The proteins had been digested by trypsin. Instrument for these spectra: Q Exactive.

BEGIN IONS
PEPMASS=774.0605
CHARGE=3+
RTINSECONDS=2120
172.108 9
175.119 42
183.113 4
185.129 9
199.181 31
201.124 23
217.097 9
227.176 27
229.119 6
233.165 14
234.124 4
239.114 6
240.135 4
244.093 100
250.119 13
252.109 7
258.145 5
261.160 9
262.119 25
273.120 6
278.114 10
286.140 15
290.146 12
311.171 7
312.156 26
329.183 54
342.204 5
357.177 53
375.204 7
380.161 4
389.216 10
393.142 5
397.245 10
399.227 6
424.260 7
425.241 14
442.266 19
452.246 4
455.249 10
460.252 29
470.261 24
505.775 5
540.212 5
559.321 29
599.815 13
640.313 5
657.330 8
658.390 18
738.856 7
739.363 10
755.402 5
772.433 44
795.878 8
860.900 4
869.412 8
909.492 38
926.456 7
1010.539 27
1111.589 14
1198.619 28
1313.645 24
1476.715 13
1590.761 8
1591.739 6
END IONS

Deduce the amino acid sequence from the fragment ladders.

The 3+ precursor at m/z 774.0605 corresponds to a neutral mass of 2319.160 Da.

Reading from the C-terminal end, the y series starts at water plus a proton (19.018):
y1 175.119: +156.101 = R
y2 290.146: +115.027 = D
y3 389.216: +99.070 = V
y4 460.252: +71.036 = A
y5 559.321: +99.069 = V
y6 658.390: +99.069 = V
y7 772.433: +114.043 = N
y8 909.492: +137.059 = H
y9 1010.539: +101.047 = T
y10 1111.589: +101.050 = T
y11 1198.619: +87.030 = S
y12 1313.645: +115.026 = D
y13 1476.715: +163.070 = Y
y14 1590.761: +114.046 = N
Difference between MH+ and the last y ion: 729.41 = residues not identified by this step

b ions, from the N-terminus, starting at a proton (1.007):
b(n) 244.093: +243.086 = a gap that could be D + Q, or E + N, or G + W
b(n) 357.177: +113.084 = L/I
b(n) 470.261: +113.084 = L/I

The complement of y 1590.761 lies 260.15 from b 470.261: a gap that could be F + L/I

The steps fix {243.086}LL{260.15}NYDSTTHNVVAVDR, where a mass stands for residues that they leave open. L stands for leucine or isoleucine, which have the same mass.

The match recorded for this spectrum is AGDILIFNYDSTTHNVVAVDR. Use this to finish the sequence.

AGD accounts for the 243.086 gap (calc. 243.086).
IF accounts for the 260.15 gap (calc. 260.152).
The whole peptide comes to 2319.150 Da, against 2319.160 measured.

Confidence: firm, 99%
Peaks accounted for: 175.119 is y1, 290.146 is y2, 389.216 is y3, 460.252 is y4, 559.321 is y5, 658.390 is y6, 772.433 is y7, 909.492 is y8, 455.249 is y8^2, 1010.539 is y9, 505.775 is y9^2, 1111.589 is y10, 1198.619 is y11, 599.815 is y11^2, 1313.645 is y12, 657.330 is y12^2, 1476.715 is y13, 738.856 is y13^2, 1590.761 is y14, 795.878 is y14^2, 869.412 is y15^2, 244.093 is b3, 357.177 is b4, 470.261 is b5, 273.120 is y2-17, 755.402 is y7-17, 860.900 is y15-17^2, 452.246 is b5-18, 329.183 is a4, 442.266 is a5, 199.181 is int(IL-28), 201.124 is int(DI-28), 227.176 is int(IL), 229.119 is int(DI), 233.165 is int(IF-28), 234.124 is int(FN-28), 239.114 is int(TH), 250.119 is int(NY-28), 252.109 is int(HN), 261.160 is int(IF), 262.119 is int(FN), 278.114 is int(NY), 286.140 is int(GDI), 342.204 is int(DIL), 375.204 is int(IFN), 393.142 is int(NYD), 399.227 is int(GDIL), 540.212 is int(FNYD), 739.363 is y13^2 iso1